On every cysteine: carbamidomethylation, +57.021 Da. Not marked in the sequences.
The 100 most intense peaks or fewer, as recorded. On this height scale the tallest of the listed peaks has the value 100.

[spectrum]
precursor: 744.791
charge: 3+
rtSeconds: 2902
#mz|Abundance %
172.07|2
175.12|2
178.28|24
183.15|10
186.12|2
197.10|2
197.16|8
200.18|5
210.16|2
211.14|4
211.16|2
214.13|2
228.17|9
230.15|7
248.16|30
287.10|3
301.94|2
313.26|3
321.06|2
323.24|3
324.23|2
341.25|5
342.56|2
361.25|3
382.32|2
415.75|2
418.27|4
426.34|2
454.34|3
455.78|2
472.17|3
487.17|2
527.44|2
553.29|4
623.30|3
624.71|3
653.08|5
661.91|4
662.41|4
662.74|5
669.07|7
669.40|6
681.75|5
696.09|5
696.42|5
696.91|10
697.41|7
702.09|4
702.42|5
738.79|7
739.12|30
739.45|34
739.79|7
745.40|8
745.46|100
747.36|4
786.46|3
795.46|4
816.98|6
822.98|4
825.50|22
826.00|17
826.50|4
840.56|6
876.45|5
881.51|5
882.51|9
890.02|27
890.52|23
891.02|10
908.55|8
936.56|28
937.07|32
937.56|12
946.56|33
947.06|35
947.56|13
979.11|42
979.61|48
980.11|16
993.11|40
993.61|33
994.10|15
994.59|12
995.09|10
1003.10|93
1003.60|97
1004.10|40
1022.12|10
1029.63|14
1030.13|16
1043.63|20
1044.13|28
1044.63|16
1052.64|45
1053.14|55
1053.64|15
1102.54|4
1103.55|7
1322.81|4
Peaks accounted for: 248.16 y2 +TK | 361.25 y3 +I | 418.27 y4 +G | 840.56 y8 | 1322.81 y13 | 661.91 y13²⁺ | 825.50 y16²⁺ +GNR | 890.02 y17²⁺ +E | 946.56 y18²⁺ +L | 1003.10 y19²⁺ +L | 669.07 y19³⁺ | 1052.64 y20²⁺ +V | 702.09 y20³⁺ | 228.17 b2 +KV | 341.25 b3 +L | 454.34 b4 +L | 455.78 b8²⁺ | 696.91 b13²⁺ | 936.56 b18²⁺ | 993.11 b19²⁺ +I | 1043.63 b20²⁺ +T | 230.15 y2-H2O | 816.98 y16-NH3²⁺ | 881.51 y17-NH3²⁺ | 994.59 y19-NH3²⁺ | 1044.13 y20-NH3²⁺ | 210.16 b2-H2O | 211.14 b2-NH3 | 323.24 b3-H2O | 324.23 b3-NH3 | 786.46 b15-NH3²⁺ | 200.18 a2 | 313.26 a3 | 426.34 a4 | 738.79 parent-H2O³⁺ | 739.12 parent-NH3³⁺ | 172.07 internal-GN | 214.13 internal-GR | 669.40 y19³⁺ 13C | 697.41 b13²⁺ 13C | 702.42 y20³⁺ 13C | 739.45 parent-NH3³⁺ 13C | 739.79 parent-NH3³⁺ 13C2 | 826.00 y16²⁺ 13C | 826.50 y16²⁺ 13C2 | 890.52 y17²⁺ 13C | 891.02 y17²⁺ 13C2 | 937.07 b18²⁺ 13C | 937.56 b18²⁺ 13C2 | 947.06 y18²⁺ 13C | 947.56 y18²⁺ 13C2 | 993.61 b19²⁺ 13C | 994.10 b19²⁺ 13C2 | 995.09 y19-NH3²⁺ 13C | 1003.60 y19²⁺ 13C | 1004.10 y19²⁺ 13C2 | 1044.63 y20-NH3²⁺ 13C | 1053.14 y20²⁺ 13C | 1053.64 y20²⁺ 13C2
Proposed sequence: KVLLEGNRPATGRPVLLGITK
Confidence: very high
Other possibilities: nothing close
Formula: C100H178N30O27
Theoretical neutral mass: 2231.3478 Da
Share of listed intensity explained: 71%
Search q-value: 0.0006
Precursor neutral mass: 2231.351 Da
Order not shown by the fragments: G6-R8, P9-R13, P14-L17

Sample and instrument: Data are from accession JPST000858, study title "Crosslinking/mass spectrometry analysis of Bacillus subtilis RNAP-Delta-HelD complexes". Conditions of this sample: organism: Bacillus subtilis; material: purified RNA polymerase complex; genotype: RNAP from helD and rpoE (delta) deletion strain; treatment: none (RNAP alone); extract: unfractionated digest (10%). Protease used: trypsin. Which instrument? Orbitrap Fusion Lumos.